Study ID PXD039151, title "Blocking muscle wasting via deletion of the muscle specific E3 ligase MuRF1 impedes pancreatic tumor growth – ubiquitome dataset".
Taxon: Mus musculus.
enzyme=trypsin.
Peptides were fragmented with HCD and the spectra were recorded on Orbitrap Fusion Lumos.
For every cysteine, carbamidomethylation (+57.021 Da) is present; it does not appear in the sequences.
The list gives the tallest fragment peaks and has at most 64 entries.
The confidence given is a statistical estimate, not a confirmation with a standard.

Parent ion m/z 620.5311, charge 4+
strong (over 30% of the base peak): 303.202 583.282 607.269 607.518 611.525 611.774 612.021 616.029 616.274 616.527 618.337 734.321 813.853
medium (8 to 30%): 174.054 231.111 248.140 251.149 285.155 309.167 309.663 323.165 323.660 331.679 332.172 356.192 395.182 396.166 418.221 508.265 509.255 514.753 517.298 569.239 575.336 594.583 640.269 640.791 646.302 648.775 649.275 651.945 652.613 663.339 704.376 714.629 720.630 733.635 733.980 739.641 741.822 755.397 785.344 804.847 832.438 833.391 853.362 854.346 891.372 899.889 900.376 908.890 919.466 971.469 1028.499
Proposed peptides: {"QFHLHW[+3.9949]GSSDDHGSEHTVDGVK": "90%"}
Elemental formula: C106H151N33O37
Precursor mass error: +0.2 ppm
Matched intensity: 55%
Source protein: Carbonic anhydrase 3 (Ca3, P16015)
Location: 92-113
Organism: Mus musculus
Stretches of unproven order: Q1-L4, S9-D10, S14-E15, G20-K22
Interpreted peaks: 248.14 a2, 251.15 int. HL, 303.20 y3, 323.17 b5-H2O 2+, 323.66 b5-NH3 2+, 332.17 b5 2+, 395.18 b3-H2O, 396.17 b3-NH3, 418.22 y4, 508.27 b4-H2O, 509.26 b4-NH3, 514.75 y10 2+, 517.30 y5, 583.28 y11 2+, 616.03 precursor-H2O 4+, 616.27 precursor-NH3 4+, 616.53 precursor-NH3 4+ iso1, 618.34 y6, 640.79 y12 2+, 646.30 b5-NH3, 648.78 b11-H2O 2+, 649.28 b11-NH3 2+, 651.95 y18 3+, 663.34 b5, 741.82 y14 2+, 755.40 y7, 785.34 y15 2+, 804.85 y16-H2O 2+, 813.85 y16 2+, 854.35 b15-NH3 2+, 899.89 y17-H2O 2+, 900.38 y17-NH3 2+, 908.89 y17 2+, 971.47 y9, 1028.50 y10